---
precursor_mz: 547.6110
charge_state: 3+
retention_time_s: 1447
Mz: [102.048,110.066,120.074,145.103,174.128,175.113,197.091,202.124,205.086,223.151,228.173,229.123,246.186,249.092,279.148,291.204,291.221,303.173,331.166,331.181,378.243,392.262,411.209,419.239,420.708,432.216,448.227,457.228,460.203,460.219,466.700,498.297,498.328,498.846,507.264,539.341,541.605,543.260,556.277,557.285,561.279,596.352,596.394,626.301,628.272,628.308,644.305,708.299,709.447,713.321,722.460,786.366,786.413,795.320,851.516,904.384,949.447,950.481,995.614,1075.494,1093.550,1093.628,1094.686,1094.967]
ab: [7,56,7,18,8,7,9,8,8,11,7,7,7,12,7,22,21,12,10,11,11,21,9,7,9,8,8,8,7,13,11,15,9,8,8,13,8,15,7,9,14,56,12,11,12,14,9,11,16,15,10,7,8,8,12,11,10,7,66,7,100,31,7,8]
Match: (itraq4)-GEETM(ox)SHIGFTK(itraq4)
Reliability: 99%
Modified residues: an iTRAQ 4-plex tag on the N-terminus, oxidation on M5 and an iTRAQ 4-plex tag on K12
Calculated mass: 1639.8119 Da
Mass error: -0.5 ppm
Intensity explained: 22%
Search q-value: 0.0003
Measured neutral mass: 1639.811 Da
What each peak is: 303.173 a2; 392.262 y2; 432.216 a3; 460.219 b3; 466.700 b7 2+; 539.341 y3; 541.605 prec-H2O 3+; 543.260 b4-H2O; 596.352 y4; 644.305 b5-CH4SO; 708.299 b5; 709.447 y5; 795.320 b6

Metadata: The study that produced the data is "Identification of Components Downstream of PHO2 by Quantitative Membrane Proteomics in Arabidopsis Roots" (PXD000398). Biological source: Arabidopsis thaliana. Sample conditions: material: root; fraction: SCX fraction 48. Protein digestion was performed with trypsin. Tandem mass spectra were obtained on TripleTOF 5600.